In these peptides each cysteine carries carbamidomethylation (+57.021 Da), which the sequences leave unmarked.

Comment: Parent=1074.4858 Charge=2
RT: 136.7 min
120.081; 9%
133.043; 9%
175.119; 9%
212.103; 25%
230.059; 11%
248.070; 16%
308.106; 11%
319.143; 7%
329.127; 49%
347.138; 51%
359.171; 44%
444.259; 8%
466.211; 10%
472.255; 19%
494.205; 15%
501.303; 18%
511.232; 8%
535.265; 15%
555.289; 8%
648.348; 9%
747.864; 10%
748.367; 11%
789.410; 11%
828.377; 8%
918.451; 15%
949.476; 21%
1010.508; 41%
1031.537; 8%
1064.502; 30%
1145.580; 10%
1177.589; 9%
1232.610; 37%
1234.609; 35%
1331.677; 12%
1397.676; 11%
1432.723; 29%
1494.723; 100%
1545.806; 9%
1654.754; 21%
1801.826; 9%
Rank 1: CSVFCPYGIDTAEISMAAR
Confidence in the match: 99%
Runners-up: -
Molecular formula: C91H142N24O30S3; Monoisotopic mass: 2146.9486 Da; Intensity explained: 61%; Stretches of unproven order: C1-S2, T11-E13, S15-A18
Annotation:
* 1494.72 = y14
* 347.14 = b3
* 329.13 = b3-H2O
* 1234.61 = y12
* 1064.50 = y10
* 949.48 = y9
* 1654.75 = y15
* 248.07 = b2
* 494.21 = b4
* 535.27 = y5
* 230.06 = b2-H2O
* 748.37 = y14++ M+1
* 308.11 = int(FC)
* 1397.68 = y13
* 466.21 = a4
* 747.86 = y14++
* 120.08 = immonium F
* 175.12 = y1
* 1177.59 = y11
* 133.04 = a1
* 648.35 = y6
* 1801.83 = y16
* 319.14 = a3

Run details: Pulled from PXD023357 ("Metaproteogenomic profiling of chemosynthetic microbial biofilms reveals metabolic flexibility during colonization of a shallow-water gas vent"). Sample details: organism: microbial mat metagenome (Epsilon- and Gammaproteobacteria); material: filamentous microbial biofilm; setting: shallow-water marine gas vent, about 3 m depth; extract: total protein, Laemmli buffer and urea, in-gel trypsin digest; method: label-free nanoLC-MS/MS, C18, Q Exactive HF, data-dependent acquisition. The proteins underwent trypsin digestion.